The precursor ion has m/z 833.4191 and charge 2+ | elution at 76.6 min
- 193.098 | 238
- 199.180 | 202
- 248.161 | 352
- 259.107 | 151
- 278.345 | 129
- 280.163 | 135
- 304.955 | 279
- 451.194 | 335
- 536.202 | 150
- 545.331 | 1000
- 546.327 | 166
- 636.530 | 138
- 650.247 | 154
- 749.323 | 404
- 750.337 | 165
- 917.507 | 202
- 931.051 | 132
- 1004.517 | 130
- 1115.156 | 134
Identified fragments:
mz,ion
248.161,y2 +TK
545.331,y5 +PTV
917.507,y8 +MQI
259.107,b2 +(pyro)-QF
650.247,b6
749.323,b7 +V
Assignment: (pyro)-QFGYGNVMQIPTVTK (0.90)
Molecular formula: C76H116N18O22S
Precursor mass error: +0.3 ppm
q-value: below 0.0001
Protein: Large ribosomal subunit protein uL5 (rplE, P9WH83)
Position in protein: 26-40
Species: Mycobacterium tuberculosis
Precursor neutral mass: 1664.824 Da
Order not fixed by the main ion series: Q1-F2, G3-N6, M8-I10, P11-V13, T14-K15

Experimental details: Biological source: Mycobacterium tuberculosis. Sample details: material: cells; medium: Middlebrook 7H9 with OADC; extract: whole-cell lysate, in-gel trypsin digest. Digested with trypsin. MS/MS acquired on Q Exactive.